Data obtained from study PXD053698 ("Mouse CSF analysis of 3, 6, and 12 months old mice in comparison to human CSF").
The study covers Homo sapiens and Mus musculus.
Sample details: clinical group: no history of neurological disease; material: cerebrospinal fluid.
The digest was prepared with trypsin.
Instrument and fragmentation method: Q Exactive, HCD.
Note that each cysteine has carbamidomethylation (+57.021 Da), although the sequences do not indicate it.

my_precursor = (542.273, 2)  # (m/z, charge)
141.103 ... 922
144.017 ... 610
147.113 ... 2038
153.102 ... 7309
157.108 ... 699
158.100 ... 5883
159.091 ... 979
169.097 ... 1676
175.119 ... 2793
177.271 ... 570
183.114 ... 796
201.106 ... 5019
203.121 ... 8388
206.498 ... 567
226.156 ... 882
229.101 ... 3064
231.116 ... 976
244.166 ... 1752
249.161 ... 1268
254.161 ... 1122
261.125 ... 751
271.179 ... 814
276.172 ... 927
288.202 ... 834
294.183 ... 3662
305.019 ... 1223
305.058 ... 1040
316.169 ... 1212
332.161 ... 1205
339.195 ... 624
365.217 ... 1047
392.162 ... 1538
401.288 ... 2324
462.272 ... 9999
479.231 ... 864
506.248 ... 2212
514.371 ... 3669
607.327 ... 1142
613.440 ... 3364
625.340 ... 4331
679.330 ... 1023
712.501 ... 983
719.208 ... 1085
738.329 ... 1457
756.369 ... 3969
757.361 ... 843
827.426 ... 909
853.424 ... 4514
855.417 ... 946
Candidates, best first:
  MVPMYPAFK 99%
Modified residues: none; Chemical formula: C52H78N10O11S2; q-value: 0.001; Stretches of unproven order: M1-V2
Peak identities:
462.272 y4
203.121 a2
853.424 y7
625.340 y5
756.369 y6
294.183 y2
147.113 y1
392.162 internal PMY
332.161 internal YPA
365.217 y3
231.116 b2
276.172 y2-H2O
479.231 internal YPAF